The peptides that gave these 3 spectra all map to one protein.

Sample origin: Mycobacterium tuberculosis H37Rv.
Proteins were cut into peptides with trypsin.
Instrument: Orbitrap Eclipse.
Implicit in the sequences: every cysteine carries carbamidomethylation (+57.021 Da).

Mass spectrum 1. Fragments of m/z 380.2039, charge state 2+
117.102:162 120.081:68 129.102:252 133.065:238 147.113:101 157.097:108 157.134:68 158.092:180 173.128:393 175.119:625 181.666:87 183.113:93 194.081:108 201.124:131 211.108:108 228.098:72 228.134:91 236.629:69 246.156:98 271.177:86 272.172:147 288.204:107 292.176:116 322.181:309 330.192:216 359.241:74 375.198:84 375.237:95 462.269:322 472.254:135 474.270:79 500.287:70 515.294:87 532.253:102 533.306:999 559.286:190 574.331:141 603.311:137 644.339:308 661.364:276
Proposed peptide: GVEVEAR 0.99
Fragment matches:
117.102 162 n/a
120.081 68 n/a
129.102 252 a2
133.065 238 n/a
147.113 101 n/a
157.097 108 b2
157.134 68 n/a
158.092 180 y1-NH3
173.128 393 n/a
175.119 625 y1
181.666 87 n/a
183.113 93 n/a
194.081 108 n/a
201.124 131 n/a
211.108 108 n/a
228.098 72 n/a
228.134 91 n/a
236.629 69 n/a
246.156 98 y2
271.177 86 n/a
272.172 147 n/a
288.204 107 n/a
292.176 116 n/a
322.181 309 n/a
330.192 216 n/a
359.241 74 n/a
375.198 84 y3
375.237 95 n/a
462.269 322 n/a
472.254 135 n/a
474.270 79 y4
500.287 70 n/a
515.294 87 n/a
532.253 102 n/a
533.306 999 n/a
559.286 190 n/a
574.331 141 n/a
603.311 137 y5
644.339 308 n/a
661.364 276 n/a
Looks chimeric with: VQASSLR (2+, m/z 380.72): b2 228.134, y2 288.204, y3 375.237, y4 462.269, y5 533.306, y6 661.364

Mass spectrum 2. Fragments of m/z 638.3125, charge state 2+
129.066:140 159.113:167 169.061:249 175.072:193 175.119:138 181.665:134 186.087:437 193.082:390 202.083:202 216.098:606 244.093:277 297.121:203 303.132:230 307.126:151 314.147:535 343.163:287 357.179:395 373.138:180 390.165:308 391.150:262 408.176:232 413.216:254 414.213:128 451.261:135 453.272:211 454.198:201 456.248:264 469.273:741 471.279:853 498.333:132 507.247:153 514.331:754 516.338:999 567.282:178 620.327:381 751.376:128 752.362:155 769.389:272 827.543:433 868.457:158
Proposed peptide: GQQVDQLVTNSS 0.99
Fragment matches:
129.066 140 n/a
159.113 167 n/a
169.061 249 b2-NH3
175.072 193 y2-H2O
175.119 138 n/a
181.665 134 n/a
186.087 437 b2
193.082 390 y2
202.083 202 n/a
216.098 606 n/a
244.093 277 n/a
297.121 203 b3-NH3
303.132 230 int(TNS)
307.126 151 y3
314.147 535 b3
343.163 287 int(QVD)
357.179 395 int(DQL)
373.138 180 n/a
390.165 308 y4-H2O
391.150 262 y4-NH3
408.176 232 y4
413.216 254 b4
414.213 128 n/a
451.261 135 n/a
453.272 211 n/a
454.198 201 n/a
456.248 264 int(VDQL)
469.273 741 n/a
471.279 853 n/a
498.333 132 n/a
507.247 153 y5
514.331 754 n/a
516.338 999 n/a
567.282 178 n/a
620.327 381 y6
751.376 128 b7-H2O
752.362 155 b7-NH3
769.389 272 b7
827.543 433 n/a
868.457 158 b8

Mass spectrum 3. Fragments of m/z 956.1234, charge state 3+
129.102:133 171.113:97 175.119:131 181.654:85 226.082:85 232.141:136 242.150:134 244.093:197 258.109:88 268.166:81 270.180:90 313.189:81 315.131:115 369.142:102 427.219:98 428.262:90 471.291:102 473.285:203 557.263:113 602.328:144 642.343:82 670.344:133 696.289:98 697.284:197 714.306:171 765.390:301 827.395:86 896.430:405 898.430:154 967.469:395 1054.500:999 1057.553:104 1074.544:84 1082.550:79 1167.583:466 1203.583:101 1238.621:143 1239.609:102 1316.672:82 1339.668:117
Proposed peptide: QDAAEQALAALNESDTAISAMYEQLGR 0.99
Fragment matches:
129.102 133 n/a
171.113 97 int(LG)
175.119 131 y1
181.654 85 n/a
226.082 85 b2-H2O
232.141 136 y2
242.150 134 int(QL)
244.093 197 b2
258.109 88 int(EQ)
268.166 81 n/a
270.180 90 n/a
313.189 81 int(QAL)
315.131 115 b3
369.142 102 b4-NH3
427.219 98 n/a
428.262 90 n/a
471.291 102 n/a
473.285 203 y4
557.263 113 n/a
602.328 144 y5
642.343 82 n/a
670.344 133 y12++
696.289 98 b7-H2O
697.284 197 b7-NH3
714.306 171 b7
765.390 301 y6
827.395 86 b8
896.430 405 y7
898.430 154 b9
967.469 395 y8
1054.500 999 y9
1057.553 104 n/a
1074.544 84 n/a
1082.550 79 b11
1167.583 466 y10
1203.583 101 n/a
1238.621 143 y11
1239.609 102 n/a
1316.672 82 n/a
1339.668 117 y12

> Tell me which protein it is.
Chromosome partition protein Smc (smc, P9WGF3).

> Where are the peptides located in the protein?
QDAAEQALAALNESDTAISAMYEQLGR (699-725), GVEVEAR (794-800), GQQVDQLVTNSS (1194-1205).

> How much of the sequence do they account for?
The peptides include 46 of the 1205 residues of the protein (4%).